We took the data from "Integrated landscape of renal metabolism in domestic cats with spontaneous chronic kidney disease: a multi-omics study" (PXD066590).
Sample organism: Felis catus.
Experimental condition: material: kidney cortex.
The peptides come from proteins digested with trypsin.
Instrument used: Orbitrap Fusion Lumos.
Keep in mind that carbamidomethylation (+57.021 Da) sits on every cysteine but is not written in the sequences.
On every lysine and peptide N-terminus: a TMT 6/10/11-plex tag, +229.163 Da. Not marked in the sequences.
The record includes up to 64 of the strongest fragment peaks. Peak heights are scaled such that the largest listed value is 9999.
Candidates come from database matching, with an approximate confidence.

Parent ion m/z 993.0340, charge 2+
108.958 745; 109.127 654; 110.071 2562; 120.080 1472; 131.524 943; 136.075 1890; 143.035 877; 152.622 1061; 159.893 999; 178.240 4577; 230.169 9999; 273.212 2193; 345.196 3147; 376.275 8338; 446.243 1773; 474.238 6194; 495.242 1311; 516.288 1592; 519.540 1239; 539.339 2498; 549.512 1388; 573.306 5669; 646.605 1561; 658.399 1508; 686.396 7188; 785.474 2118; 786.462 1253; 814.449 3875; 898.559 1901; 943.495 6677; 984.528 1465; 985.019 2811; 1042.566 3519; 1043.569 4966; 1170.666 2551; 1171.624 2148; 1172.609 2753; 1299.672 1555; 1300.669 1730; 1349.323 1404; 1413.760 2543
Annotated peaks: y1 +K (376.275); y2 +Y (539.339); y7 (1171.624); b1 +D (345.196); b2 +E (474.238); b3 +V (573.306); b4 +I (686.396); b5 +Q (814.449); b6 +E (943.495); b7 +V (1042.566); b9 +QE (1299.672); a2 (446.243); a4 (658.399); prec-NH3++ (984.528); F immonium (120.080); Y immonium (136.075); tag ion (230.169); b9 isotope (1300.669)
Candidates:
1. DEVIQEVQEFYK (confident, 99%)
Formula: C85[13C]8H143N17[15N]2O28 | Intensity explained: 62% | From protein: CD9 antigen (CD9, P40239) | Order not shown by the fragments: Q8-E9